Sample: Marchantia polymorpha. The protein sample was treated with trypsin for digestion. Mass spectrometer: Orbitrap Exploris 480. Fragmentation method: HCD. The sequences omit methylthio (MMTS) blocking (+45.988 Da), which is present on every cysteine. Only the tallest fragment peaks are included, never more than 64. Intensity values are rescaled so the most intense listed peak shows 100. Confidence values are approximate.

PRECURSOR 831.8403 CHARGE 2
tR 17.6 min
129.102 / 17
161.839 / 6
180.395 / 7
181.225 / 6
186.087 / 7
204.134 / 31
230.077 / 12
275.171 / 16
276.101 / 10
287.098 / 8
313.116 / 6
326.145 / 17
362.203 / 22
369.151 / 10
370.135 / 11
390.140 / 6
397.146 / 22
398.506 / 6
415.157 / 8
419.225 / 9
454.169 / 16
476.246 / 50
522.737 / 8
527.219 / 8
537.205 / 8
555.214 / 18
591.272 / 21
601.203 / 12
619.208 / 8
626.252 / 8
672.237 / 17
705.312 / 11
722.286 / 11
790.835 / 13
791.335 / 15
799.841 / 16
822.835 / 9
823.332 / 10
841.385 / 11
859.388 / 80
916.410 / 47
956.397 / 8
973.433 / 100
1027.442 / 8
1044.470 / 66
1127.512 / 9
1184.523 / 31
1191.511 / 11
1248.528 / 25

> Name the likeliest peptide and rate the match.
GGDGGAGM[+15.9949]AGGPGNDGGSAGK (prob. 99%)

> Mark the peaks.
204.134 y(2) +GK, 275.171 y(3) +A, 362.203 y(4) +S, 419.225 y(5) +G, 476.246 y(6) +G, 591.272 y(7) +D, 705.312 y(8) +N, 859.388 y(10) +PG, 916.410 y(11) +G, 973.433 y(12) +G, 1044.470 y(13) +A, 522.737 y(13)²⁺, 1191.511 y(14) +M[+15.9949], 1248.528 y(15) +G, 230.077 b(3) +GGD, 287.098 b(4) +G, 415.157 b(6) +GA, 619.208 b(8) +GM[+15.9949], 129.102 y(1)-H2O, 841.385 y(10)-H2O, 956.397 y(12)-NH3, 1027.442 y(13)-NH3, 1127.512 y(14)-CH4SO, 1184.523 y(15)-CH4SO, 397.146 b(6)-H2O, 454.169 b(7)-H2O, 555.214 b(8)-CH4SO, 601.203 b(8)-H2O, 626.252 b(9)-CH4SO, 672.237 b(9)-H2O, 799.841 p-CH4SO²⁺, 822.835 p-H2O²⁺, 823.332 p-NH3²⁺, 186.087 internal GGA, 276.101 internal AGM[+15.9949], 326.145 internal GPGN